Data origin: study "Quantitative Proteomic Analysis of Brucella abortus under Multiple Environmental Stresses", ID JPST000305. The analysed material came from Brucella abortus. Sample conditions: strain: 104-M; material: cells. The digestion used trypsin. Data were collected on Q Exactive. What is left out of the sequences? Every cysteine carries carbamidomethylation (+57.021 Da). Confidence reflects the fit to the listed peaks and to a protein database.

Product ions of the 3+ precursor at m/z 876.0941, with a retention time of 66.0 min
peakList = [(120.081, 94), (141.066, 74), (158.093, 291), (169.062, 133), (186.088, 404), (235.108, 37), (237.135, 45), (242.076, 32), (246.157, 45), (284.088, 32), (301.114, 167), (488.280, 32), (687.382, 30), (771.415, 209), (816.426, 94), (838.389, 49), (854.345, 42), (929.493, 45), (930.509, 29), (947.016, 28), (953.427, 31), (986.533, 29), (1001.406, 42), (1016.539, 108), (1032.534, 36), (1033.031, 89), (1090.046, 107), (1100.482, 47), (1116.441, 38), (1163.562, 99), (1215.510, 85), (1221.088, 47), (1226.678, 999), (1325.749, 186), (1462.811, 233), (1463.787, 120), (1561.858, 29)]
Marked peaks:
m/z 246.16: y2
m/z 488.28: y4
m/z 687.38: y6
m/z 816.43: y7
m/z 929.49: y8
m/z 1016.54: y9
m/z 1226.68: y11
m/z 1325.75: y12
m/z 1462.81: y13
m/z 1561.86: y14
m/z 1032.53: y19++
m/z 1090.05: y20++
m/z 1163.56: y21++
m/z 1221.09: y22++
m/z 186.09: b2
m/z 301.11: b3
m/z 169.06: b2-NH3
m/z 284.09: b3-NH3
m/z 158.09: a2
m/z 237.14: int VH
m/z 120.08: Imm-F
Rank 1: NADFDGDQMAVHVPLSLEAQLEAR
Match confidence: 0.99
Next best: -
Theoretical neutral mass: 2625.2493 Da; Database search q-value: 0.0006; Cleavage: one end was not made by the enzyme; Order not shown by the fragments: N1-A2, G6-A10, P14-L15, A19-Q20, L21-E22, A23-R24